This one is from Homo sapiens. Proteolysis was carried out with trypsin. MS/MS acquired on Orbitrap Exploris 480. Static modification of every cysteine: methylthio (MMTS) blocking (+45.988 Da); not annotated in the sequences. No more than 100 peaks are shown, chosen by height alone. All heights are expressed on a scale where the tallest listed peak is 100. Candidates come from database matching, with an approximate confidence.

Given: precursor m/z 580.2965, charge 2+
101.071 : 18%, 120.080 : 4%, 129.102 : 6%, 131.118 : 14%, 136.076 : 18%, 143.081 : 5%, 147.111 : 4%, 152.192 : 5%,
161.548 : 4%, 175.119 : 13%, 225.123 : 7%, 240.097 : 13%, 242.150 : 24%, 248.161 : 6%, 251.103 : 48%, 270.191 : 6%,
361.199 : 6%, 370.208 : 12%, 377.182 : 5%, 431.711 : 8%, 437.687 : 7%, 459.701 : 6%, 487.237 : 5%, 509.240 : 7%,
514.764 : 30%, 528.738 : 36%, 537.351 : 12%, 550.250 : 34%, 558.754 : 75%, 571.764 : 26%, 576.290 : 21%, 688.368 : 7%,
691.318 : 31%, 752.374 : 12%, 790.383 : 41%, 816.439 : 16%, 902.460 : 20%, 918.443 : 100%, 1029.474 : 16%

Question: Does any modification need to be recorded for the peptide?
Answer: No modification to report.

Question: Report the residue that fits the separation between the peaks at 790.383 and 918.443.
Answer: With a residue mass of 128.059, glutamine (Q) matches the gap of 128.060.

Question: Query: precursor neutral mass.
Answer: The neutral mass is 1158.578 Da, from (m/z − 1.00728) × 2.

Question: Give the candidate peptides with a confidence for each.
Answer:
#1 IQQVDQSWR (prob. 99%)

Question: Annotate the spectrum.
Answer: y7 at 918.44, y6 at 790.38, y5 at 691.32, b2 at 242.15, y4 at 576.29, Q immonium at 101.07, y8-NH3 at 1029.47, y1 at 175.12, b3 at 370.21, b2-NH3 at 225.12, y2 at 361.20

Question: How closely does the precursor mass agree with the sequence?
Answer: Since the calculated m/z is 580.2964, the error works out to +0.2 ppm.